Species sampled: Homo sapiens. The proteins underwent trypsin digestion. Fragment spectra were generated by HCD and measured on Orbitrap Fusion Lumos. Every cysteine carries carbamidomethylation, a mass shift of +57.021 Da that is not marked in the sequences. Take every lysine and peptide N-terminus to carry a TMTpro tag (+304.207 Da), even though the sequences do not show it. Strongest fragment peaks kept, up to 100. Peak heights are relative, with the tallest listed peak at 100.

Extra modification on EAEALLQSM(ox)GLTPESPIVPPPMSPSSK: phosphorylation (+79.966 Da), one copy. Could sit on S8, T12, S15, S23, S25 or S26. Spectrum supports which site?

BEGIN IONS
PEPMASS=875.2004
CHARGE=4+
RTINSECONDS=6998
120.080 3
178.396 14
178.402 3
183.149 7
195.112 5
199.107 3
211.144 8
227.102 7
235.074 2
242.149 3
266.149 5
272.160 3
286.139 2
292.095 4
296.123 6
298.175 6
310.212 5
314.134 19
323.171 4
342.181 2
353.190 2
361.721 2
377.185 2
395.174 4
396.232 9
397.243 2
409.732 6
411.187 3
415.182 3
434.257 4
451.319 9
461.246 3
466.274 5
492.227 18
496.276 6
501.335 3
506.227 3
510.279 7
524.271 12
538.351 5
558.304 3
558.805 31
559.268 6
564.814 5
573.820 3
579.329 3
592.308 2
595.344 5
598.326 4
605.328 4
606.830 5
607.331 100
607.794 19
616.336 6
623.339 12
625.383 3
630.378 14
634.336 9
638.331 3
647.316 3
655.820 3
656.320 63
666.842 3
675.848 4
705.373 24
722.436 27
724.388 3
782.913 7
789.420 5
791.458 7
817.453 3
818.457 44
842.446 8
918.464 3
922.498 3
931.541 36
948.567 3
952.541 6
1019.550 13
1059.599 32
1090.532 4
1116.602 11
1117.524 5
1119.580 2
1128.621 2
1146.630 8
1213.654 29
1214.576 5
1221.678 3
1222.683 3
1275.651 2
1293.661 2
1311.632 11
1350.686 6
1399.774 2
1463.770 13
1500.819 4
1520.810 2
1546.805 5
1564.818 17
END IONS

What is seen for y4++ at 361.721, y3+ at 625.383 and y4+ at 722.436 fits S23 and does not fit S25. Compatible with y2+ at 538.351, y3+ at 625.383 and y4+ at 722.436: S23. Not compatible: S26. A fit to y8++ at 607.794, y9++ at 656.320 and y9+ at 1311.632 is obtained with S23 and not with S15. The site is S23, and the peptide is written EAEALLQSM(ox)GLTPESPIVPPPMS(ph)PSSK.

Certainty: very strong
Annotation: 451.319: y1+ +K, 538.351: y2+ +S, 625.383: y3+ +S, 722.436: y4+ +P, 361.721: y4++, 1117.524: y7+ +PMS(ph), 559.268: y7++, 1214.576: y8+ +P, 607.794: y8++, 1311.632: y9+ +P, 656.320: y9++, 434.257: b1+ +E, 634.336: b3+ +AE, 705.373: b4+ +A, 818.457: b5+ +L, 931.541: b6+ +L, 1059.599: b7+ +Q, 1146.630: b8+ +S, 1293.661: b9+ +M(ox), 1350.686: b10+ +G, 1463.770: b11+ +L, 1564.818: b12+ +T, 791.458: y5-H3PO4+, 396.232: y5-H3PO4++, 922.498: y6-H3PO4+, 1019.550: y7-H3PO4+, 510.279: y7-H3PO4++, 1116.602: y8-H3PO4+, 558.805: y8-H3PO4++, 1213.654: y9-H3PO4+, 607.331: y9-H3PO4++, 647.316: y9-H2O++, 1128.621: b8-H2O+, 1275.651: b9-H2O+, 1399.774: b11-CH4SO+, 1500.819: b12-CH4SO+, 1546.805: b12-H2O+, 183.149: int. PI-CO, 195.112: int. PP, 199.107: int. TP, 211.144: int. PI, 227.102: int. PE, 235.074: int. SM(ox), 242.149: int. LQ, 272.160: int. GLT, 292.095: int. SM(ox)G, 296.123: int. PES-H2O, 298.175: int. SPI, 310.212: int. PIV, 314.134: int. PES, 397.243: int. SPIV, 411.187: int. PESP, 415.182: int. TPES, 524.271: int. PESPI, 623.339: int. PESPIV